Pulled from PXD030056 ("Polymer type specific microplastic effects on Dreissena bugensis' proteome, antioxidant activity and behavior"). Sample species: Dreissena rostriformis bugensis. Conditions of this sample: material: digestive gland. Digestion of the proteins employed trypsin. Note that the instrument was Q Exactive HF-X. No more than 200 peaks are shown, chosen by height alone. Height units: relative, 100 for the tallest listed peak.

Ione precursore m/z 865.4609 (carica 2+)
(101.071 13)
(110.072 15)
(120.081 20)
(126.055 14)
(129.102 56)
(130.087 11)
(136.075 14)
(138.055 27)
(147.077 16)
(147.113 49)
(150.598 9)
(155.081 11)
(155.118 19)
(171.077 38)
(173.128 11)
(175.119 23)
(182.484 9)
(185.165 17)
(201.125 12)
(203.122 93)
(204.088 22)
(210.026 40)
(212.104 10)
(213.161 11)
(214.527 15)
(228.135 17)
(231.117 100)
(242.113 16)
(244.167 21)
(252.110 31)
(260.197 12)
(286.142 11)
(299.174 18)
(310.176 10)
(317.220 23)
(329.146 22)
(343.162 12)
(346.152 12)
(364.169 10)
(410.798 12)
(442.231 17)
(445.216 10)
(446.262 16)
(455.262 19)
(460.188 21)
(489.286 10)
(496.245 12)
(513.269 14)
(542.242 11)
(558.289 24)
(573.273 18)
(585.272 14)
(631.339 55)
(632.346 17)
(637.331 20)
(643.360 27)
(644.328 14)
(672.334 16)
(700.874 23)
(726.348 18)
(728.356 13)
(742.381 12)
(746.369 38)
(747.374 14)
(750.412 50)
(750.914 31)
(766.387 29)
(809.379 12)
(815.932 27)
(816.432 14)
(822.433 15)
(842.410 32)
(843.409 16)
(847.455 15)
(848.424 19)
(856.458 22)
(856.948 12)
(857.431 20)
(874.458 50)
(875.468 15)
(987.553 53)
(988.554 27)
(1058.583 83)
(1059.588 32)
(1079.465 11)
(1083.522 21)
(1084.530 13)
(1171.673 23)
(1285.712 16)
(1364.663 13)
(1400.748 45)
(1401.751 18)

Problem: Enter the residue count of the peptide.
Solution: Length: 16 residues.

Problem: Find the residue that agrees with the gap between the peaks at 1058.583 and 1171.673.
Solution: Gap: 113.090 | Match: leucine or isoleucine (L/I) | Residue mass: 113.084

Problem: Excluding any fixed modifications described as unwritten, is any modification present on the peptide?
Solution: Nope.

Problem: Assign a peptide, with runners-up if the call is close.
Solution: VMVDNLALKDGQEGIK
Probability: 0.99

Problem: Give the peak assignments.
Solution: immonium Q (101.071), y1-H2O (129.102), y1-NH3 (130.087), y1 (147.113), a2 (203.122), NL internal (228.135), b2 (231.117), y2 (260.197), NLA internal (299.174), y3 (317.220), VDN internal (329.146), DNL internal (343.162), VDNL internal (442.231), b4 (445.216), y4 (446.262), MVDN internal (460.188), y6 (631.339), y6 13C (632.346), y12++ (643.360), b6 (672.334), y13++ (700.874), b7-NH3 (726.348), y7-H2O (728.356), y7 (746.369), y7 13C (747.374), y14++ (750.412), y14++ 13C (750.914), y15++ (815.932), y15++ 13C (816.432), b8 (856.458), prec-NH3++ (856.948), y8-NH3 (857.431), y8 (874.458), y8 13C (875.468), y9 (987.553), y9 13C (988.554), y10 (1058.583), y10 13C (1059.588), y11 (1171.673), y12 (1285.712), y13 (1400.748), y13 13C (1401.751)

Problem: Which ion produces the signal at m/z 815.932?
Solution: m/z 815.932: y15++, the last 15 residues (MVDNLALKDGQEGIK), charge 2+.